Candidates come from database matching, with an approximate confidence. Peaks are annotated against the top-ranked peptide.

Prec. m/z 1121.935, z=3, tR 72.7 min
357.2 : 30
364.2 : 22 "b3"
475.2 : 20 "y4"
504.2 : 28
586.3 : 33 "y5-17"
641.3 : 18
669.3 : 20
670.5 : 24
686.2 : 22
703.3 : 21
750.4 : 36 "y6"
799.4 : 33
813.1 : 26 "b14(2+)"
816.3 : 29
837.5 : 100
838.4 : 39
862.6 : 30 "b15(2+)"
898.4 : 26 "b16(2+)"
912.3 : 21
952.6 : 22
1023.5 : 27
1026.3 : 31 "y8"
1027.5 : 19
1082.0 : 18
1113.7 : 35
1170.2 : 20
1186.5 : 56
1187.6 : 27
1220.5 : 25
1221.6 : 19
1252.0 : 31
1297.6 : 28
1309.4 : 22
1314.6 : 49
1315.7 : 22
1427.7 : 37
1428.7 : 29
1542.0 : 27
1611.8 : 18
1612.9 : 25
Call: ILHTAWHPKENIIAVATTNNLYIFQDKVN (probable)
Chemical formula: C155H239N41O43
Calculated monoisotopic mass: 3362.7775 Da
Share of listed intensity explained: 19%
Residues the ladder does not order: I1-H3, T4-A14, T17-L21, Y22-I23, F24-Q25, D26-N29

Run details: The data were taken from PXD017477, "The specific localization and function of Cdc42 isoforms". Species: Homo sapiens. Protease used: trypsin. Instrument and fragmentation method: Orbitrap Fusion, HCD. Fragment m/z values are accurate only to about 0.5.